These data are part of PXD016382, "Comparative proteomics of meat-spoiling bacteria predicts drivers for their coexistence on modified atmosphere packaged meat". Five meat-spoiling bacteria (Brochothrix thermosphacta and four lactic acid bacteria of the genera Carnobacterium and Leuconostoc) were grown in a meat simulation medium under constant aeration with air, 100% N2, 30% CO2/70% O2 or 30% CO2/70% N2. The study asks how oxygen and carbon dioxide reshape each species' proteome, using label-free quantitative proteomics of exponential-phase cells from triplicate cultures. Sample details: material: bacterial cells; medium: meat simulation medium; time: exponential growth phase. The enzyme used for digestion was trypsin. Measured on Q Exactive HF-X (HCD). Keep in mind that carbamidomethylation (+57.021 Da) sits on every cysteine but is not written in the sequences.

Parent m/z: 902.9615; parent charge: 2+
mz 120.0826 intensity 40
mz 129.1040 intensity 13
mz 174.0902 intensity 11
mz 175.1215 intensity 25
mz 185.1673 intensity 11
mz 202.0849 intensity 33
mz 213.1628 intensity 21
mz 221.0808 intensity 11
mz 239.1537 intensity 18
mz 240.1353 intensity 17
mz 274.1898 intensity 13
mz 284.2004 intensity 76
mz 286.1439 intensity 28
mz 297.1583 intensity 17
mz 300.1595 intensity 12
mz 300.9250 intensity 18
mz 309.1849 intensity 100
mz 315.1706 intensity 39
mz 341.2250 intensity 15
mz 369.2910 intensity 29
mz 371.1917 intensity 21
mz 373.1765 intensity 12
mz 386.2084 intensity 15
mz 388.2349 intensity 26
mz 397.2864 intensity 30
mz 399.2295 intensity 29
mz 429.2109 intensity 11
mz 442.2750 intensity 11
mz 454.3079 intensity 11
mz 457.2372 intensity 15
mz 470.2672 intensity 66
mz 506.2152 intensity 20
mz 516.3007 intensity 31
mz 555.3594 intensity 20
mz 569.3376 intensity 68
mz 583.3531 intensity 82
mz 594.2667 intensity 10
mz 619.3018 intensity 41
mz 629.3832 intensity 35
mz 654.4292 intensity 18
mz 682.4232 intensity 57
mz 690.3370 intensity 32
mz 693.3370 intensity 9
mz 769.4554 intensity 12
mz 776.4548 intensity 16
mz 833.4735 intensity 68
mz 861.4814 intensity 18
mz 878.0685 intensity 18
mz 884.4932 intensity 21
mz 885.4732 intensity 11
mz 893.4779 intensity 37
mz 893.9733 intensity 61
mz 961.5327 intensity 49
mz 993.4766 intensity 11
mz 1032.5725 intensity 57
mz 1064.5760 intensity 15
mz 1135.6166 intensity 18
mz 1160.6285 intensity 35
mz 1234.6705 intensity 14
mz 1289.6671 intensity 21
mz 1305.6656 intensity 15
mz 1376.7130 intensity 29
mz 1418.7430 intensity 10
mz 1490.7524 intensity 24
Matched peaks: 175.1215 = y(1), 274.1898 = y(2), 388.2349 = y(3), 516.3007 = y(4), 629.3832 = y(5), 776.4548 = y(6), 833.4735 = y(7), 961.5327 = y(8), 1032.5725 = y(9), 1160.6285 = y(10), 1289.6671 = y(11), 1376.7130 = y(12), 1490.7524 = y(13), 202.0849 = b(2), 315.1706 = b(3), 429.2109 = b(4), 297.1583 = b(3)-H2O, 174.0902 = a(2), 120.0826 = immonium F
Peptide matches:
1) NSLNSEQAQGFLQNVR - very strong, 99%
Mods: none
Share of listed intensity explained: 33%